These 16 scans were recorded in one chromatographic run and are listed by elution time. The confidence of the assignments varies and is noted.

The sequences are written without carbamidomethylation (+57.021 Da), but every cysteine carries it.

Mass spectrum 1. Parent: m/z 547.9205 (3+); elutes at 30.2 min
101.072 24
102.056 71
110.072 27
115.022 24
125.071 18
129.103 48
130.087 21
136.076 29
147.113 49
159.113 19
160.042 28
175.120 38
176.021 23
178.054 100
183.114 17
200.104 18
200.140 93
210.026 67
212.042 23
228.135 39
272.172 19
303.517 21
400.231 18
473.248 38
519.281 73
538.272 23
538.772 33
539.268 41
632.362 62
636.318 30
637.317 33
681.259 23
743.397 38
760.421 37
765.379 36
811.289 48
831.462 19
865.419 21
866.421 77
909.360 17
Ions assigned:
147.11,y1
519.28,y5
632.36,y6
760.42,y7
831.46,y8
538.27,y10++
811.29,b7
129.10,y1-H2O
130.09,y1-NH3
743.40,y7-NH3
101.07,immonium Q
102.06,immonium E
110.07,immonium H
Ranked matches:
1. AHDENN[+0.9840]EAQIGDTVK - 0.35
2. AHDEN[+0.9840]NEAQIGDTVK - 0.35
3. something unlisted - 0.30

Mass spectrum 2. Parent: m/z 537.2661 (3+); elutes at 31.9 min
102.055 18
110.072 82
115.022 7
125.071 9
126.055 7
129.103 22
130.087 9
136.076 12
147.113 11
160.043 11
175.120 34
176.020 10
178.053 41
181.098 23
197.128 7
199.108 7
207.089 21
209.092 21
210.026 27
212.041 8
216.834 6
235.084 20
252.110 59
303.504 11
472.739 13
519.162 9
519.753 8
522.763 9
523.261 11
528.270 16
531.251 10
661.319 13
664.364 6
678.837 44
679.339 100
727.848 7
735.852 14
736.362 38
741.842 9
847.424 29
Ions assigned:
175.12,y1
522.76,y8++
678.84,y11++
735.85,y12++
252.11,b2
235.08,b2-NH3
110.07,immonium H
523.26,y8++ 13C
679.34,y11++ 13C
Ranked matches:
1. HNPSQPSWIDRDR isolated at M+2 - 0.80
2. something unlisted - 0.20

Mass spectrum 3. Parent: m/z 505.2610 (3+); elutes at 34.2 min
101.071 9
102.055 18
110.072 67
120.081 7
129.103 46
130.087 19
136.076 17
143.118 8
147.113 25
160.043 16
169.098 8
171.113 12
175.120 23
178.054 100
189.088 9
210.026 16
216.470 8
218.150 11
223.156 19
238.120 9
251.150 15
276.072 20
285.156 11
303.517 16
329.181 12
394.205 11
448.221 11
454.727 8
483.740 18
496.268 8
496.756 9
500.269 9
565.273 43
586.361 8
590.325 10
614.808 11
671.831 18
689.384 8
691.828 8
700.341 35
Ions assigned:
175.12,y1
483.74,y9++
565.27,y10++
614.81,y11++
671.83,y12++
448.22,y12+++
700.34,y13++
171.11,b2
285.16,b3
691.83,y13-NH3++
143.12,a2
102.06,immonium E
136.08,immonium Y
Ranked matches:
1. LGNVYYAETGGGRR isolated at M+1 - 0.90
Matched intensity: 32%

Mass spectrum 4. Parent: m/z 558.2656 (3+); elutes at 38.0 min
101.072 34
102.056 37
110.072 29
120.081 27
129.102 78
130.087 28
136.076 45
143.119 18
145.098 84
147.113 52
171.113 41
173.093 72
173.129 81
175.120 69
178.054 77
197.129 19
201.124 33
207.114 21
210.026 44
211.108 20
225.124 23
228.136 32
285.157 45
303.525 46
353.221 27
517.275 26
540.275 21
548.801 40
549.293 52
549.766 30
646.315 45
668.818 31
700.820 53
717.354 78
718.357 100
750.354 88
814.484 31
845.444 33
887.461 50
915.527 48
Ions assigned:
175.12,y1
700.82,y11++
750.35,y12++
173.09,b2
668.82,y11-CH4SO++
718.36,y12-CH4SO++
145.10,a2
228.14,internal AVG
102.06,immonium E
136.08,immonium Y
Ranked matches:
1. TAVGDRYVM[+15.9949]EEMVR isolated at M+1 - 0.25
2. TAVGDRYVMEEM[+15.9949]VR isolated at M+1 - 0.15
3. something unlisted - 0.60

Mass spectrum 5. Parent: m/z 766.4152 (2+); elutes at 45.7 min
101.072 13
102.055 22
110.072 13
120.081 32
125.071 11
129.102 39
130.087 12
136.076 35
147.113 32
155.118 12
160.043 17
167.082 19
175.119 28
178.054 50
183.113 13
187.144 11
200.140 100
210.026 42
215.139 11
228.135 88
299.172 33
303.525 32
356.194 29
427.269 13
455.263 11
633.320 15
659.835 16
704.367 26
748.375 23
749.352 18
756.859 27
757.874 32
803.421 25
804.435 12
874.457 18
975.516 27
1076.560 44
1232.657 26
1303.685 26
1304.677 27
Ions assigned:
147.11,y1
633.32,y6
704.37,y7
803.42,y8
874.46,y9
975.52,y10
1076.56,y11
1232.66,y13
1303.69,y14
228.14,b2
299.17,b3
356.19,b4
455.26,b5
129.10,y1-H2O
130.09,y1-NH3
200.14,a2
427.27,a5
1304.68,y14 13C
Ranked matches:
1. NIAGVTTAVANGDLSK isolated at M+1 - 0.99
Matched intensity: 55%
Protein match: histidine kinase (KB449_13780, A0ABT6TGS6)

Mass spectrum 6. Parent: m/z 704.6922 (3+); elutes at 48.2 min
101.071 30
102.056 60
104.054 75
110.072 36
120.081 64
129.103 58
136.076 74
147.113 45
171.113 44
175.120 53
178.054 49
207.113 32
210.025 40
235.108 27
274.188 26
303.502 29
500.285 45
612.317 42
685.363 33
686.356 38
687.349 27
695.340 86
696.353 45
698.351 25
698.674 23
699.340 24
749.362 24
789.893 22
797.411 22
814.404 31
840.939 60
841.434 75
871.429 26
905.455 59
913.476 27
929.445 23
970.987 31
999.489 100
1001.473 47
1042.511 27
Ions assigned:
175.12,y1
274.19,y2
500.29,y4
685.36,y6
814.40,y7
913.48,y8
1042.51,y9
797.41,y14++
840.94,y15++
905.46,y16++
970.99,y17++
999.49,y18++
171.11,b2
698.35,precursor-H2O+++
698.67,precursor-NH3+++
101.07,immonium Q
102.06,immonium E
104.05,immonium M
110.07,immonium H
841.43,y15++ 13C
Ranked matches:
1. IGMESSILTHEVEGQPEVR isolated at M+1 - 0.99
Matched intensity: 52%
Protein match: Acetate kinase (ackA, A0ABT6TI56)

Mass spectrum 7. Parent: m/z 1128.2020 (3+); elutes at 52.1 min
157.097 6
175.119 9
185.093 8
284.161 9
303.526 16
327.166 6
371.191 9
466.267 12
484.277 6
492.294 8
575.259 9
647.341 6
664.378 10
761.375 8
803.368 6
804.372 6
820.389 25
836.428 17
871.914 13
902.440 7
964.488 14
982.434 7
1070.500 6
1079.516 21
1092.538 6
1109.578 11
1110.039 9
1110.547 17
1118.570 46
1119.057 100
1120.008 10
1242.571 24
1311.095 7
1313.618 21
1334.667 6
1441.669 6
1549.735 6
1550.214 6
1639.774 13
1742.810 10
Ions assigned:
175.12,y1
492.29,y4
664.38,y6
836.43,y8
964.49,y9
1079.52,y10
1242.57,y11
1313.62,y12
1441.67,y13
1639.77,y15
820.39,y15++
1311.10,y24++
1549.74,y28++
185.09,b2
284.16,b3
371.19,b4
484.28,b5
647.34,b6
761.38,b7
1742.81,b16
871.91,b16++
1070.50,b20++
466.27,b5-H2O
157.10,a2
327.17,internal PTQ
Ranked matches:
1. SPVSLYNPHIATM[+15.9949]EADPTQAYDQGDATGFIR isolated at M+1 - 0.90
Matched intensity: 52%

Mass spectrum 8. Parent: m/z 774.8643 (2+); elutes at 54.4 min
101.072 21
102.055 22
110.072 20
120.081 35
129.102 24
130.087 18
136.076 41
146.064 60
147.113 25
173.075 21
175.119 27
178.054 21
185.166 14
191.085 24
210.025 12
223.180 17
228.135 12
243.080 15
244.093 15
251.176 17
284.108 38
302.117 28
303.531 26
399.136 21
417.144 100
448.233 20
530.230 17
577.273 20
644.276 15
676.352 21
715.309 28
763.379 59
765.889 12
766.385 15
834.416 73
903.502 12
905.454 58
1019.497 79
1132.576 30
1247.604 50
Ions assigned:
175.12,y1
448.23,y4
577.27,y5
676.35,y6
763.38,y7
834.42,y8
905.45,y9
1019.50,y10
1132.58,y11
1247.60,y12
302.12,b2
417.14,b3
530.23,b4
644.28,b5
715.31,b6
284.11,b2-H2O
399.14,b3-H2O
146.06,a1
228.14,internal LN
244.09,internal QD
101.07,immonium Q
102.06,immonium E
Ranked matches:
1. [+42.0106]-MQDLNAASVEAAMR - 0.80
2. something unlisted - 0.20

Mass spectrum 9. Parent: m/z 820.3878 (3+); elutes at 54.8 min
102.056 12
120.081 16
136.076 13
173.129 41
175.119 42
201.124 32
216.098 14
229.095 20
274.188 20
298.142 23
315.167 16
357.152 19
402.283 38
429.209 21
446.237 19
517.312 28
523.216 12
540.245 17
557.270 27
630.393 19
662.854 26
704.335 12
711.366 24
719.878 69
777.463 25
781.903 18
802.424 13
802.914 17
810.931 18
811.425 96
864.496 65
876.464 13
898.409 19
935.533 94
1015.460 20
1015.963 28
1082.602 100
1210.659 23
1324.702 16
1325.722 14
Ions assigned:
898.41,y17++
1015.46,y19++
201.12,y2-NH3
298.14,b3-H2O
102.06,immonium E
120.08,immonium F
136.08,immonium Y
1015.96,y19++ 13C
Ranked matches:
1. VSEISFGSWMTYGHTVGQDTGAK isolated at M+1 - 0.55
2. something unlisted - 0.45

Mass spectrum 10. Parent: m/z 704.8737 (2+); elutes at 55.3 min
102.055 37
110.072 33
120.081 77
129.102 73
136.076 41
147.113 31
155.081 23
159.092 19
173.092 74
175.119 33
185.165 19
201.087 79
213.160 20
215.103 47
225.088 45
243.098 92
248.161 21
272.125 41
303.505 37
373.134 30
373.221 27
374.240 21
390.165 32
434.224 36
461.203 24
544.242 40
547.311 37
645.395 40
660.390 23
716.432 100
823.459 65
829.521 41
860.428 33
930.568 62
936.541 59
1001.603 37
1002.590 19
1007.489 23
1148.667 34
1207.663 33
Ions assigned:
147.11,y1
248.16,y2
434.22,y4
547.31,y5
660.39,y6
823.46,y7
936.54,y8
1207.66,y11
201.09,b2
373.13,b4
129.10,y1-H2O
173.09,a2
272.13,internal GDV
102.06,immonium E
136.08,immonium Y
Ranked matches:
1. AEGDVIYLLGETK isolated at M+1 - 0.99
Matched intensity: 41%
Protein match: Phosphoribosylformylglycinamidine synthase subunit PurL (purL, A0ABT6TN92)

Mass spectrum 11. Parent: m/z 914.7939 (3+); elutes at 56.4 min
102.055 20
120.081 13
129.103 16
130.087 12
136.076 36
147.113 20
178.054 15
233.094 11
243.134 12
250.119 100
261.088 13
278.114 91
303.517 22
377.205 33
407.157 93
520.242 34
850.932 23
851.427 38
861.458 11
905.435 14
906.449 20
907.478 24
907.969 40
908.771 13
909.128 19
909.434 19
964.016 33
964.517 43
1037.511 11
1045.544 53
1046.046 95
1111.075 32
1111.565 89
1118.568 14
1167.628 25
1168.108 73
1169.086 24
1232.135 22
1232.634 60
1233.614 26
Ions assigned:
147.11,y1
377.21,y3
861.46,y8
1118.57,y10
1233.61,y11
850.93,y15++
907.48,y16++
964.02,y17++
1045.54,y18++
1111.08,y19++
1232.14,y21++
278.11,b2
407.16,b3
520.24,b4
129.10,y1-H2O
130.09,y1-NH3
261.09,b2-NH3
909.43,b7-H2O
250.12,a2
243.13,internal EL
102.06,immonium E
136.08,immonium Y
851.43,y15++ 13C
964.52,y17++ 13C
1046.05,y18++ 13C
1232.63,y21++ 13C
Ranked matches:
1. NYELMYIIRPDVDQESVQAVTEK isolated at M+2 - 0.99
Matched intensity: 71%
Protein match: Small ribosomal subunit protein bS6 (rpsF, A0ABT6TRK2)

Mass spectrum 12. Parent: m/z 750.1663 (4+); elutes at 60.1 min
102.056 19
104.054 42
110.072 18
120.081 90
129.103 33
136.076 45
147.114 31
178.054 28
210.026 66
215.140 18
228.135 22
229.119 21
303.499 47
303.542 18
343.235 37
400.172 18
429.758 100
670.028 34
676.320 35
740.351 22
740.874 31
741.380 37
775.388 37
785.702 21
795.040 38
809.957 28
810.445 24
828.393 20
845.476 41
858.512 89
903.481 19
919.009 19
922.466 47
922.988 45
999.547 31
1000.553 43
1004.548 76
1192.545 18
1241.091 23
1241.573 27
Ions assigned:
147.11,y1
343.24,y3
858.51,y8
429.76,y8++
809.96,b14++
845.48,b15++
919.01,b16++
1004.55,b18++
670.03,b18+++
129.10,y1-H2O
999.55,precursor+++
228.14,internal VQ
102.06,immonium E
104.05,immonium M
110.07,immonium H
120.08,immonium F
136.08,immonium Y
Ranked matches:
1. RVQLFLSQPLHVAEAFNGMPGVYVPVK isolated at M+1 - 0.85
2. something unlisted - 0.15
Matched intensity: 52%
Protein match: ATP synthase subunit beta (atpD, A0ABT6TWT1)

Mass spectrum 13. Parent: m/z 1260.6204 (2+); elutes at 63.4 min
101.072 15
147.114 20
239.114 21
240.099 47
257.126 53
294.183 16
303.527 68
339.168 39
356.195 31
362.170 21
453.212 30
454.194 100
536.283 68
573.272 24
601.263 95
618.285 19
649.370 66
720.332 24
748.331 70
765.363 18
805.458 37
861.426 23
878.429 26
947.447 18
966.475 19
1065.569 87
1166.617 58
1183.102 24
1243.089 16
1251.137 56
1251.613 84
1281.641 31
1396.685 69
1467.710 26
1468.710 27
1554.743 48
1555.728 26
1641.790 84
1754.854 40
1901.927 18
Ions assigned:
147.11,y1
294.18,y2
536.28,y4
649.37,y5
805.46,y7
1065.57,y9
1166.62,y10
1281.64,y11
1396.69,y12
1467.71,y13
1554.74,y14
1641.79,y15
1754.85,y16
1901.93,y17
257.13,b2
356.20,b3
618.29,b5
765.36,b6
878.43,b7
239.11,b2-H2O
240.10,b2-NH3
339.17,b3-NH3
453.21,b4-H2O
454.19,b4-NH3
601.26,b5-NH3
748.33,b6-NH3
861.43,b7-NH3
947.45,b8-H2O
101.07,a1
1251.61,precursor-NH3++
362.17,internal VDF
1468.71,y13 13C
Ranked matches:
1. QQVDFFLSSADDTPYGVLNQFK isolated at M+1 - 0.99
Matched intensity: 85%
Protein match: Glycoside hydrolase family 9 protein (KB449_19600, A0ABT6TK39)

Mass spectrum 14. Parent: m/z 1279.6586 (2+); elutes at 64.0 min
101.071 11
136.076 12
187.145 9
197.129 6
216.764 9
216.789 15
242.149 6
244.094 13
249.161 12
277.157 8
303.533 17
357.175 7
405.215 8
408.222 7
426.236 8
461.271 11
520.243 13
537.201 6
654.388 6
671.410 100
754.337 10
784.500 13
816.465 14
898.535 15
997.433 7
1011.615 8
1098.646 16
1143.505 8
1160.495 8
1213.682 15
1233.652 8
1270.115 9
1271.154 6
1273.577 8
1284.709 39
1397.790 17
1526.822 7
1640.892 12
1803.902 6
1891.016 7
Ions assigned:
461.27,y4
671.41,y6
784.50,y7
898.54,y8
1011.62,y9
1098.65,y10
1213.68,y11
1284.71,y12
1397.79,y13
1526.82,y14
1640.89,y15
1891.02,y17
277.16,b2
405.22,b3
520.24,b4
754.34,b6
1160.50,b9
1273.58,b10
654.39,y6-NH3
249.16,a2
1270.12,precursor-H2O++
242.15,internal LQ
244.09,internal QD
357.18,internal LQD
426.24,internal PLNT
101.07,immonium Q
136.08,immonium Y
Ranked matches:
1. YLQDFSYNEIADSLNLPLNTVK isolated at M+1 - 0.99
Matched intensity: 77%

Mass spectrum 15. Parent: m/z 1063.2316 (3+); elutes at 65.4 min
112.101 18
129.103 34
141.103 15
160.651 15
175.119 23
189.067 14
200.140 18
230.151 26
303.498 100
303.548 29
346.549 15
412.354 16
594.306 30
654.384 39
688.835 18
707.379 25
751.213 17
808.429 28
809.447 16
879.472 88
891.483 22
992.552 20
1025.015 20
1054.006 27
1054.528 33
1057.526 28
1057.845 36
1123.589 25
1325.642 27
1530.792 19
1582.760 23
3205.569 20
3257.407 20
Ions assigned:
175.12,y1
594.31,y4
707.38,y5
808.43,y6
879.47,y7
992.55,y8
1123.59,y9
1325.64,y11
1582.76,y13
230.15,b2
654.38,b6
1025.02,y17-NH3++
Ranked matches:
1. TKPDVLPLQELEQLEQSDMIATLQQYR isolated at M+1 - 0.85
2. something unlisted - 0.15
Matched intensity: 41%
Protein match: Uncharacterized protein (KB449_04850, A0ABT6TBS0)

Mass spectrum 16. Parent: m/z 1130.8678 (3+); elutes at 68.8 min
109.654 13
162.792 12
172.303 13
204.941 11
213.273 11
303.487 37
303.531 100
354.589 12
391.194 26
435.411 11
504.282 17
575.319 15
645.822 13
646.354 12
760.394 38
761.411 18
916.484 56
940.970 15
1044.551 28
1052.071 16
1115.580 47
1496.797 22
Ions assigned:
391.19,y3
504.28,y4
575.32,y5
646.35,y6
760.39,y7
916.48,y9
1044.55,y10
1115.58,y11
Ranked matches:
1. YGFDSTTCAVLTSLN[+0.9840]EQSADIAQGVNAAIESR isolated at M+1 - 0.55
2. YGFDSTTCAVLTSLNEQ[+0.9840]SADIAQGVNAAIESR isolated at M+1 - 0.15
3. YGFDSTTCAVLTSLNEQSADIAQGVNAAIESR isolated at M+2 - 0.15
Protein match: S-adenosylmethionine synthase (metK, A0ABT6TUT0)

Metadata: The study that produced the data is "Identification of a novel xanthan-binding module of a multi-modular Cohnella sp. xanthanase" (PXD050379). Sample species: Cohnella sp. A xanthan-degrading Cohnella sp. isolate from spoiled food thickener was grown on LB, glucose mineral medium or xanthan mineral medium. Culture supernatant secretomes (three biological replicates per medium) were compared by label-free proteomics to find xanthan-induced enzymes, leading to the xanthanase CspXan9 and its novel CBM66 xanthan-binding module. Experimental condition: strain: 56 VKM B-36720; genome: JAZDQE000000000; material: culture supernatant (secretome); extract: in-gel tryptic digest. Proteolysis was carried out with trypsin. Which instrument and fragmentation? Q Exactive HF and HCD.